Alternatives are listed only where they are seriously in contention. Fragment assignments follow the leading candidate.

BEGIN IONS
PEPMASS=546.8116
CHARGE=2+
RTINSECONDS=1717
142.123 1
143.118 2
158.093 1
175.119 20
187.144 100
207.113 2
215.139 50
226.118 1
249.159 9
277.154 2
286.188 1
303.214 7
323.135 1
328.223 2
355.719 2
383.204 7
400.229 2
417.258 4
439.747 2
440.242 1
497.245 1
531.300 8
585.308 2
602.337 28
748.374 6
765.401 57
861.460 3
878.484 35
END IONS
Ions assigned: {"y1-NH3+": 158.093, "y1+": 175.119, "a2+": 187.144, "b2+": 215.139, "IY-CO internal": 249.159, "IY internal": 277.154, "y2-NH3+": 286.188, "y2+": 303.214, "b3+": 328.223, "y6++": 383.204, "y3-NH3+": 400.229, "y3+": 417.258, "y7++": 439.747, "y4+": 531.300, "y5-NH3+": 585.308, "y5+": 602.337, "y6-NH3+": 748.374, "y6+": 765.401, "y7-NH3+": 861.460, "y7+": 878.484}
Proposed peptide: TLIYANNKR
ID confidence: near certain, 99%
Runners-up: none found
Mods: none; Backbone bonds with an ion: 7 of 8; Observed mass: 1091.609 Da

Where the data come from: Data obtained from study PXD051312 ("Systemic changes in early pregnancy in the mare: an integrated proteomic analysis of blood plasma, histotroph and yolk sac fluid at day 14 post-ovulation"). The sample was prepared from Equus caballus. The proteins had been digested by trypsin. The technique used to fragment the peptides was HCD.